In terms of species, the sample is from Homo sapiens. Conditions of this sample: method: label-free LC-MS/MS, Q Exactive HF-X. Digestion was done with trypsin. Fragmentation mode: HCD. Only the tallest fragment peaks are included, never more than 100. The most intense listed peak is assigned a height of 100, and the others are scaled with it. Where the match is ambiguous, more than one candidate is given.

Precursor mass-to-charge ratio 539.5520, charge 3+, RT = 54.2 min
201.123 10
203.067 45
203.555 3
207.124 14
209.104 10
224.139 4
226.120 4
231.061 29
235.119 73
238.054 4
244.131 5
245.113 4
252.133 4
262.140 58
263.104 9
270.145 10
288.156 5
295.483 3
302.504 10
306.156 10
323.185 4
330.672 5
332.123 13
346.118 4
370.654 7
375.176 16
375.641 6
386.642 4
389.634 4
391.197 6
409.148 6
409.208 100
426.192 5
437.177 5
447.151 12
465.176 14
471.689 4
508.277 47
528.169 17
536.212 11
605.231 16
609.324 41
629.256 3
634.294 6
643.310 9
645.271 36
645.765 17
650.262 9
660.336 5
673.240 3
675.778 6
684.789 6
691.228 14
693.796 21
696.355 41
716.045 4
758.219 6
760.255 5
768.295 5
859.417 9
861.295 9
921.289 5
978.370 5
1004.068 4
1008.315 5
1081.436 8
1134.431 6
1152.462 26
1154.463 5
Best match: DDPHAC[Cysteinyl]YSTVFDK
ID confidence: 0.90
PTMs: cysteinylation on C6
Precursor mass error: +3.6 ppm
Explained intensity: 75%
Cleavages seen: 10 of 12
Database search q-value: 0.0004
Protein match: Albumin (ALB, P02769)
Position in protein: 387-399
Measured neutral mass: 1615.634 Da
Order not fixed by the main ion series: D12-K13
Peaks accounted for:
m/z 201.123: internal-TV
m/z 203.067: a(2)+
m/z 207.124: internal-PH-CO
m/z 209.104: internal-HA
m/z 231.061: b(2)+
m/z 235.119: internal-PH
m/z 244.131: y(2)-H2O+
m/z 245.113: y(2)-NH3+
m/z 262.140: y(2)+
m/z 263.104: internal-FD
m/z 270.145: internal-STV-H2O
m/z 288.156: internal-STV
m/z 306.156: internal-PHA
m/z 391.197: y(3)-H2O+
m/z 409.208: y(3)+
m/z 437.177: a(4)+
m/z 465.176: b(4)+
m/z 508.277: y(4)+
m/z 528.169: internal-PHAC[Cysteinyl]
m/z 536.212: b(5)+
m/z 609.324: y(5)+
m/z 645.271: y(10)++
m/z 684.789: y(11)-H2O++
m/z 691.228: internal-PHAC[Cysteinyl]Y
m/z 693.796: y(11)++
m/z 696.355: y(6)+
m/z 758.219: b(6)+
m/z 859.417: y(7)+
m/z 921.289: b(7)+
m/z 1008.315: b(8)+
m/z 1081.436: y(8)+
m/z 1152.462: y(9)+